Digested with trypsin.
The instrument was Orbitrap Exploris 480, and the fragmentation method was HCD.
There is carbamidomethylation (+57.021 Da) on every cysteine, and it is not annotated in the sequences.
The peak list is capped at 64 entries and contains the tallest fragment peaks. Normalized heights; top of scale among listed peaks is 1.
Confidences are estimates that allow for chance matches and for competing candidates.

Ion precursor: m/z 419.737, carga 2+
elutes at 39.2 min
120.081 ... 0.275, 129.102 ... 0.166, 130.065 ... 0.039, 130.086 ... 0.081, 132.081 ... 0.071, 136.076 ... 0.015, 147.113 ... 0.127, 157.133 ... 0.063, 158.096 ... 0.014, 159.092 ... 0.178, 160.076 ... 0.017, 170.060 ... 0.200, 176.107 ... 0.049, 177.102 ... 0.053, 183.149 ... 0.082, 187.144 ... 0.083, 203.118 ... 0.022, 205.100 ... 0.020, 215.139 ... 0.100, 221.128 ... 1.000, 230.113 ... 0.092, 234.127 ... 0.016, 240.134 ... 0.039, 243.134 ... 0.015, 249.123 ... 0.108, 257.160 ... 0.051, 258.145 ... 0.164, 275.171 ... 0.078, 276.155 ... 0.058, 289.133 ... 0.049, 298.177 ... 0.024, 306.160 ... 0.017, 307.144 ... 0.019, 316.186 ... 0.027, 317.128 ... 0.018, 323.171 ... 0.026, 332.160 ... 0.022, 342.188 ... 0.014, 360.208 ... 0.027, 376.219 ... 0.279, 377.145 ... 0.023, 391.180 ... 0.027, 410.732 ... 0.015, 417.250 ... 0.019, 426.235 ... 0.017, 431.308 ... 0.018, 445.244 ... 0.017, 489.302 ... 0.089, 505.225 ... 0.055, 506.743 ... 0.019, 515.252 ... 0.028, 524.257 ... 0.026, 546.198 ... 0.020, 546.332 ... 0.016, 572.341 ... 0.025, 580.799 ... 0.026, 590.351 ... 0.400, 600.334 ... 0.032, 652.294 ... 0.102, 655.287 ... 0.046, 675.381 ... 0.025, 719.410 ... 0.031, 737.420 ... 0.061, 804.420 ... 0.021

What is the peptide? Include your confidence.
TFTITQK, probability 0.99

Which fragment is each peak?
y1: 147.113
y2: 275.171
y3: 376.219
y4: 489.302
y5: 590.351
y6: 737.420
b2: 249.123
y1-H2O: 129.102
y1-NH3: 130.086
y2-H2O: 257.160
y2-NH3: 258.145
y5-H2O: 572.341
y6-H2O: 719.410
y6-H2O^2: 360.208
b3-H2O: 332.160
b4-H2O: 445.244
a2: 221.128
prec-H2O^2: 410.732
internal-TI-CO: 187.144
internal-TI: 215.139
internal-TQ: 230.113
internal-TIT-H2O: 298.177
internal-TIT: 316.186
F immonium: 120.081

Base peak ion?
The ion a2 accounts for m/z 221.128: the first 2 residues (TF), charge 1+, minus CO.

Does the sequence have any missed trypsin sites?
Zero missed sites.

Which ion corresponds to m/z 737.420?
Assignment for m/z 737.420: y6, i.e. the last 6 residues (FTITQK), charge 1+.